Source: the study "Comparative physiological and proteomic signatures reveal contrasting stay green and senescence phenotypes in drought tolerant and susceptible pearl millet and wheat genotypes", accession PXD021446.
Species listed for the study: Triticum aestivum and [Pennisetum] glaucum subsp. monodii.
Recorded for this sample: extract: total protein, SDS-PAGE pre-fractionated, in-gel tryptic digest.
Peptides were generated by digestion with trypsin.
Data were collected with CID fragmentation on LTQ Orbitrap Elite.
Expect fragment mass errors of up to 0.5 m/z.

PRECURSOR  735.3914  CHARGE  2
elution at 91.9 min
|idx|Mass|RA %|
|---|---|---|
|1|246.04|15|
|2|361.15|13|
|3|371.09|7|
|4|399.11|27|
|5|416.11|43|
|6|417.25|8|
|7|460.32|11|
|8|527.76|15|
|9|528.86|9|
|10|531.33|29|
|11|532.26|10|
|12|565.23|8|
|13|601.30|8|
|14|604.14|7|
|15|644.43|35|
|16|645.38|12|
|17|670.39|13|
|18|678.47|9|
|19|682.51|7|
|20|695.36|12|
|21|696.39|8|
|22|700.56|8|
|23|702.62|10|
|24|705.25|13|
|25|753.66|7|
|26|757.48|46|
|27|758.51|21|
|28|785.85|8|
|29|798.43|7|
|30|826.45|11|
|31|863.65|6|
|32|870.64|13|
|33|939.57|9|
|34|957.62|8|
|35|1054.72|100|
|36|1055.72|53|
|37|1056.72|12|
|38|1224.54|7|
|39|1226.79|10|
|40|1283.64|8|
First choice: WGGDPSIILAVDAR
Confidence: almost certain, 99%
Modified residues: none
Chemical formula: C66H104N18O20
Precursor error: +0.6 ppm
Share of listed intensity explained: 73%
Bond coverage: 11 of 13
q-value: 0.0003
Order not fixed by the main ion series: G3-D4, A13-R14
Explained peaks:
361.15 → y3
416.11 → b4
417.25 → b4 isotope
460.32 → y4
527.76 → y10++
531.33 → y5
532.26 → y5 isotope
644.43 → y6
645.38 → y6 isotope
695.36 → b7-H2O
757.48 → y7
758.51 → y7 isotope
798.43 → a8
826.45 → b8
870.64 → y8
939.57 → b9
957.62 → y9
1054.72 → y10
1055.72 → y10 isotope
1224.54 → b12
1226.79 → y12
1283.64 → y13